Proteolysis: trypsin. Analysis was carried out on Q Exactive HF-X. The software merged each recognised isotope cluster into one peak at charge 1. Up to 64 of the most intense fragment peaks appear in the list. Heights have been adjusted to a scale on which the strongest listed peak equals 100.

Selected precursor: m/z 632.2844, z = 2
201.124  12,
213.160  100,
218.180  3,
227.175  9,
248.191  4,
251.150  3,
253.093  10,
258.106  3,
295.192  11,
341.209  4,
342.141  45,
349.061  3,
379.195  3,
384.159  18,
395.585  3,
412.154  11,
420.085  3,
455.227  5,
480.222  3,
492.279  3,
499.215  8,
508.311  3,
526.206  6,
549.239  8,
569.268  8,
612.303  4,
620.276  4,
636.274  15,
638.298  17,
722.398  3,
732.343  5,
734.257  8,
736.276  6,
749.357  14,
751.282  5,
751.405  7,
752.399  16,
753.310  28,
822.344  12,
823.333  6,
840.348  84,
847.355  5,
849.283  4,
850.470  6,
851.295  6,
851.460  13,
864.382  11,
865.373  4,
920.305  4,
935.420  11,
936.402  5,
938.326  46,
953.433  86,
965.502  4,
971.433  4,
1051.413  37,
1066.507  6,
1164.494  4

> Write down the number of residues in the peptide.
Residue count: 11.

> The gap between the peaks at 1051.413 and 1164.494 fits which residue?
The gap is 113.081, which matches leucine or isoleucine (L/I), residue mass 113.084.

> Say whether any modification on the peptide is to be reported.
Yes. Mods: phosphorylation on S6.

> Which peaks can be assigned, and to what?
{"342.141": "y3 +HDA", "455.227": "y4 +L", "569.268": "y5 +N", "851.295": "y7 +DS(ph)", "938.326": "y8 +S", "1051.413": "y9 +L", "526.206": "y9++", "1164.494": "y10 +L", "213.160": "b2 +VL", "840.348": "y8-H3PO4", "953.433": "y9-H3PO4", "201.124": "int(LS)", "227.175": "int(LL)", "251.150": "int(LH)", "253.093": "int(HD)", "480.222": "int(NLHD)"}

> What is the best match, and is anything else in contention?
VLLSDS(ph)NLHDA
Probability: 0.99

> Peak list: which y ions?
y3, y4, y5, y7, y8, y9 and y10.

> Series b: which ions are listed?
b2.